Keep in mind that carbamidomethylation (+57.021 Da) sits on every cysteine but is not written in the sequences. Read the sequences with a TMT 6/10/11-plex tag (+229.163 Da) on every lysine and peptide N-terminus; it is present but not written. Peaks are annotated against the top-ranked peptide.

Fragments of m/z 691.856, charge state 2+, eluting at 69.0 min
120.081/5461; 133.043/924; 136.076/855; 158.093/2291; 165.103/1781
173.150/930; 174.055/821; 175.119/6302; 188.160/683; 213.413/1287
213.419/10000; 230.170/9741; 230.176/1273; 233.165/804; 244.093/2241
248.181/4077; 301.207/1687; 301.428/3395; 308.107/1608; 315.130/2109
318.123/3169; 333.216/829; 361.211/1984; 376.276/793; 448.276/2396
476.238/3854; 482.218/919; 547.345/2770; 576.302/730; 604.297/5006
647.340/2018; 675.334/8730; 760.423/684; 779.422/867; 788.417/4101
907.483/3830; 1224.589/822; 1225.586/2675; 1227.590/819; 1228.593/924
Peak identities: 175.119 = y1 +R | 482.218 = y3 +FC | 779.422 = y6 +AII | 907.483 = y7 +Q | 361.211 = b1 +M | 476.238 = b2 +D | 604.297 = b3 +Q | 675.334 = b4 +A | 788.417 = b5 +I | 158.093 = y1-NH3 | 318.123 = y2-NH3 | 333.216 = a1 | 576.302 = a3 | 647.340 = a4 | 760.423 = a5 | 244.093 = int. DQ | 308.107 = int. FC | 315.130 = int. DQA | 120.081 = immonium F | 133.043 = immonium C(cam) | 230.170 = intact tag
Top candidate: MDQAIIFCR
Confidence: fairly high, 90%
Competing matches: none
Modified residues: only the fixed ones | Molecular formula: C57[13C]4H100N15[15N]O16S2 | Calculated monoisotopic mass: 1381.7049 Da | Share of listed intensity explained: 63% | Source protein: ATP-dependent RNA helicase DDX1 (Ddx1, Q91VR5) | Precursor neutral mass: 1381.697 Da

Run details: This sample is of Mus musculus origin. Conditions of this sample: run type: fraction series; material: hippocampus; time: 12 months of age; extract: RIPA-insoluble fraction (8 M urea, 2% SDS); tmt mix: wild type and N40K transgenic; fraction: 15. The protease used was trypsin. Acquired on Q Exactive HF with HCD.